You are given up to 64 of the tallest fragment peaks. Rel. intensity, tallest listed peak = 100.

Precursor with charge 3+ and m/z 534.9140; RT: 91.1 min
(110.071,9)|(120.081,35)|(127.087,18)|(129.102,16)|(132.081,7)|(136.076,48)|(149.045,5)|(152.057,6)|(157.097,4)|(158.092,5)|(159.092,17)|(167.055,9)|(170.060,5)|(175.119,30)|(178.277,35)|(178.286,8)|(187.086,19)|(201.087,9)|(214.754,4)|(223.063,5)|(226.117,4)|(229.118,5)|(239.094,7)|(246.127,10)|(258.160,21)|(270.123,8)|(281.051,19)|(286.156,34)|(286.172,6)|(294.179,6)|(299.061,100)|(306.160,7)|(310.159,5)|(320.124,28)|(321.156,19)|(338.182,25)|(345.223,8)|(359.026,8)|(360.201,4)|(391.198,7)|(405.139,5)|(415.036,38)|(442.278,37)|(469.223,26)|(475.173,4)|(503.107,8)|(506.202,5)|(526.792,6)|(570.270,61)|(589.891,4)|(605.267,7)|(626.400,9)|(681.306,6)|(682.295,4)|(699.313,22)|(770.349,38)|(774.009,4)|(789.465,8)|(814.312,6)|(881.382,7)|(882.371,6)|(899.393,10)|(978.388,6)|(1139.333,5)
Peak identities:
175.119: y1 +R
338.182: y2 +Y
469.223: y3 +M
570.270: y4 +T
699.313: y5 +E
770.349: y6 +A
899.393: y7 +E
286.156: b2 +VW
605.267: b5 +FGD
158.092: y1-17
321.156: y2-17
681.306: y5-18
881.382: y7-18
882.371: y7-17
258.160: a2
201.087: int. EA
229.118: int. VE
320.124: int. FGD
506.202: int. WFGD
120.081: immonium F
136.076: immonium Y
159.092: immonium W
First choice: VWFGDVEAETMYR
Estimated confidence: 0.98
Alternative assignments: none in contention
Mods: none | Chemical formula: C73H103N17O22S | Calculated mass: 1601.7184 Da | Order not shown by the fragments: V1-W2, F3-D5

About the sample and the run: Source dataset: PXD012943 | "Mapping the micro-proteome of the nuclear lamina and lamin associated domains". Derived from Mus musculus. Enzymatic digestion was performed using trypsin. Peptides were fragmented with HCD and the spectra were recorded on LTQ Orbitrap.